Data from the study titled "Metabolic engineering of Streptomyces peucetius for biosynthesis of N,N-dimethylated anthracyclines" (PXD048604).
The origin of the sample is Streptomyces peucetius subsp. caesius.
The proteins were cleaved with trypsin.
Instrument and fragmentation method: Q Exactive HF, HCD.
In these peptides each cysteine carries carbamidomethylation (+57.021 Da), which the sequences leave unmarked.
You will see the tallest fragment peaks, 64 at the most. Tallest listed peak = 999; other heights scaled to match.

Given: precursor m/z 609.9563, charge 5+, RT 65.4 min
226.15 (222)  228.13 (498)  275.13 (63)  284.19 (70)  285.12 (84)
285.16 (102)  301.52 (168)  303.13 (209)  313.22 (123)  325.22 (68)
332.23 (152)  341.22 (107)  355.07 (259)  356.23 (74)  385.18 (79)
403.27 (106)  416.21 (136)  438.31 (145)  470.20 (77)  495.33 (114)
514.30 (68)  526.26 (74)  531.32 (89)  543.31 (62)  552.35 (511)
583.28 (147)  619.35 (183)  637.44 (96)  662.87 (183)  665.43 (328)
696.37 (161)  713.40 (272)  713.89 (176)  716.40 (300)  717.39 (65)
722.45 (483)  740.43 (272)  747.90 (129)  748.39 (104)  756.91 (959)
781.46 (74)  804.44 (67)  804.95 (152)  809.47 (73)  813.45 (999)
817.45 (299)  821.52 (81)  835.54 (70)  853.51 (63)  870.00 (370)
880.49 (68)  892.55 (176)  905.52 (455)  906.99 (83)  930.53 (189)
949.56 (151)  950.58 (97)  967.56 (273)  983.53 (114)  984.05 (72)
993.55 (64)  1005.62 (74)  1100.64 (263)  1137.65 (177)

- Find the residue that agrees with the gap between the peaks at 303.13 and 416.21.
  The difference is 113.08, which corresponds to leucine or isoleucine (L/I), residue mass 113.08.

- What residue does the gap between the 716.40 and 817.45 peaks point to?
  Here the gap is 101.05, a match for threonine (T) with its residue mass of 101.05.

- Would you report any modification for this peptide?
  Modifications to report: none.

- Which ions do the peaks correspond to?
  y3 332.23, y4 403.27, y5 531.32, y7 716.40, y8 817.45, y9 930.53, y11 1100.64, y12++ 619.35, y13++ 662.87, y14++ 713.40, y15++ 756.91, y16++ 813.45, y17++ 870.00, y18++ 905.52, b3 303.13, b4 416.21, b7 740.43, b8 853.51, b10 967.56, b12 1137.65, y5-NH3 514.30, y15-H2O++ 747.90, y15-NH3++ 748.39, y16-H2O++ 804.44, y16-NH3++ 804.95, b3-H2O 285.12, b10-H2O 949.56, b21-NH3++ 993.55, a3 275.13, PK internal 226.15, NL internal 228.13, VAI internal 284.19, GGLG internal 285.16, PKV internal 325.22, LGGL internal 341.22, GQQA internal 385.18, LPKV internal 438.31, PKVLG internal 495.33, PKVLGG internal 552.35

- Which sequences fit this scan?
  STNLPKVLGGLGVAIISTSHGLLTGQQAGKK
Confidence in the match: very strong, 99%

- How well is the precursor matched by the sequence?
  That is an error of +3.4 ppm, since the calculated m/z is 609.9542.

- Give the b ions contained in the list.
  b3, b4, b7, b8, b10 and b12.